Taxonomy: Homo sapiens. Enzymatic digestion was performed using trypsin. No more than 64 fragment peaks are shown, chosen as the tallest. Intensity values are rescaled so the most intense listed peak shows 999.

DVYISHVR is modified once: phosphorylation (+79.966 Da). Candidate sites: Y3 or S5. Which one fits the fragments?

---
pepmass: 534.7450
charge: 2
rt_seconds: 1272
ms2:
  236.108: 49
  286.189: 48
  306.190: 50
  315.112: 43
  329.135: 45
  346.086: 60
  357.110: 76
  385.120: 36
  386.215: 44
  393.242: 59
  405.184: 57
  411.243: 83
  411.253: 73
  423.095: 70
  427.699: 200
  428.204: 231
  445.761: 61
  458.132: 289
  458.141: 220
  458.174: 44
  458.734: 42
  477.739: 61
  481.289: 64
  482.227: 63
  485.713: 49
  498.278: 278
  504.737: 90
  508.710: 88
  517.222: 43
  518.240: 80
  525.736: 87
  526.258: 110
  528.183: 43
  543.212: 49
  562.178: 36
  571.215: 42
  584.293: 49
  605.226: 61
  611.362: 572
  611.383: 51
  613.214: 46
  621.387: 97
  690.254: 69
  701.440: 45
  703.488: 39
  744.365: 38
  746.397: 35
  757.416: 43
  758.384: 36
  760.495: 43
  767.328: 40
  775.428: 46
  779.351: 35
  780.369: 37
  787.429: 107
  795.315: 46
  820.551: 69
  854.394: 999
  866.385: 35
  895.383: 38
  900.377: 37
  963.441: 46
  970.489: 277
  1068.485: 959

The position is Y3, as in DVY[+79.9663]ISHVR. b(3) at 458.132, y(4) at 498.278 and y(5) at 611.362 can be matched with the modification on Y3, but not with it on S5.

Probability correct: 99%
Interpreted peaks:
- 306.190: y(5)(2+)
- 411.243: y(3)
- 427.699: y(6)(2+)
- 458.132: b(3)
- 498.278: y(4)
- 525.736: precursor-18(2+)
- 571.215: b(4)
- 611.362: y(5)
- 795.315: b(6)
- 854.394: y(6)
- 1068.485: precursor